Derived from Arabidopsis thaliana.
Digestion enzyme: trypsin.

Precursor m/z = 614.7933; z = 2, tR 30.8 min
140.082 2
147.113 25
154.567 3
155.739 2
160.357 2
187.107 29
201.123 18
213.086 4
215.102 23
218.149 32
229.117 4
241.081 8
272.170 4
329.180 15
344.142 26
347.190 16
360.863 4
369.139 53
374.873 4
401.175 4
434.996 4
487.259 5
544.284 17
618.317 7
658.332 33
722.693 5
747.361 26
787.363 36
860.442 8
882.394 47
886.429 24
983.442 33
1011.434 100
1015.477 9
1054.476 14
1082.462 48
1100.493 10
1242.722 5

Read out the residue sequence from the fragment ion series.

With m/z 614.7933 and charge 2+, the precursor has a neutral mass of 1227.572 Da.

y series, read from the C-terminus, starting from water plus a proton (19.018):
y1 147.113: +128.095 = K
y2 218.149: +71.036 = A
y3 347.190: +129.041 = E
y5 618.317: +271.127 = perhaps D + R (order unknown)
y6 747.361: +129.044 = E
y7 860.442: +113.081 = L/I
Subtract the last y ion from the whole peptide (MH+): 368.14 = a gap of unknown composition

b series, reading in from the N-terminus, initial value a proton (1.007):
b2 241.081: +240.074 = perhaps C + H (order unknown)
b3 369.139: +128.058 = Q
b? 882.394: +513.255 = a gap of unknown composition
b? 1011.434: +129.040 = E
b? 1082.462: +71.028 = A
Subtract the last b ion from the whole peptide (MH+, less water): 128.11 = K

Together the steps give [240.074 Da]QLE[271.127 Da]EAK, with each open stretch written as its mass. Read L as L or I.

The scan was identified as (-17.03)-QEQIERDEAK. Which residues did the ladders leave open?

(-17.03)-QE weighs 240.075, for the gap of 240.074.
RD weighs 271.128, for the gap of 271.127.
Peptide mass: 1227.573 Da (calculated).

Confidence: firm
Matched peaks: 147.113 y1; 201.123 y2-NH3; 213.086 a2; 218.149 y2; 241.081 b2; 329.180 y3-H2O; 347.190 y3; 369.139 b3; 401.175 ERD internal; 618.317 y5; 747.361 y6; 860.442 y7; 882.394 b7; 983.442 a8; 1011.434 b8; 1054.476 a9; 1082.462 b9
Probably mixed in: DVEVENGGSAPR (2+, m/z 615.29): 215.102 b2; 272.170 y2; 344.142 b3; 487.259 y5; 544.284 y6; 787.363 y8; 886.429 y9; 1015.477 y10